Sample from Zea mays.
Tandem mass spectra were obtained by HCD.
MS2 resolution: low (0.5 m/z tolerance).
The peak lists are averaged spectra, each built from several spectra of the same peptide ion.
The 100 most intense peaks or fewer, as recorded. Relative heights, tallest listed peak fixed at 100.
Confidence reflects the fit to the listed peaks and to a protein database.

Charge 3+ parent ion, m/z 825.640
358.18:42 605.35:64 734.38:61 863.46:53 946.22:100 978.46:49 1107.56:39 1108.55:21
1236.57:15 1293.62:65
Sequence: NNEEGNNS(+79.97)DKGEEDEEEEATR
Est. probability: 0.90
Mods: phosphorylation on S8
Share of listed intensity explained: 100%
Order not fixed by the main ion series: N1-E3, E4-K10, E17-R21
Ion assignments: 358.18 b3; 605.35 y5; 734.38 y6; 863.46 y7; 946.22 y17-98^2; 978.46 y8; 1107.56 y9; 1108.55 y9 isotope; 1236.57 y10; 1293.62 y11